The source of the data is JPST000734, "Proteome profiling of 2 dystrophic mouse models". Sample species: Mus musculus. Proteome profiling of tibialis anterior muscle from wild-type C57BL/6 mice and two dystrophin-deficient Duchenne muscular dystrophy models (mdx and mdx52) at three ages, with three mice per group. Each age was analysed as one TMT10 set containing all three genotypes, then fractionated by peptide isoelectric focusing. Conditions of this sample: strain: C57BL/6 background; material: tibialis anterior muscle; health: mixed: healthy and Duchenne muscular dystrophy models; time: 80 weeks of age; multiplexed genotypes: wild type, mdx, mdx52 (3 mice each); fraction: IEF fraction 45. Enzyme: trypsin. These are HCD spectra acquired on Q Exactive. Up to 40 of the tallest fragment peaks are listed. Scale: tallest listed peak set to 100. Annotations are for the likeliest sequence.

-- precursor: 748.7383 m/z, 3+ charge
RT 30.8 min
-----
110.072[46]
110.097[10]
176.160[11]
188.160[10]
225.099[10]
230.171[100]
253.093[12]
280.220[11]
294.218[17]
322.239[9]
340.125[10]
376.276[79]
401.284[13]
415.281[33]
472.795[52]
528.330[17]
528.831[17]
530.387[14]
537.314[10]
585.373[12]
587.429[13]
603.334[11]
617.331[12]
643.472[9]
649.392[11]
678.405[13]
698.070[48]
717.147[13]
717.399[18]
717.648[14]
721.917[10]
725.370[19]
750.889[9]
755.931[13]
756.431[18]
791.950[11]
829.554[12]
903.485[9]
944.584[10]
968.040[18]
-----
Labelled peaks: none made
Sequence: unknown
Precursor neutral mass: 2243.193 Da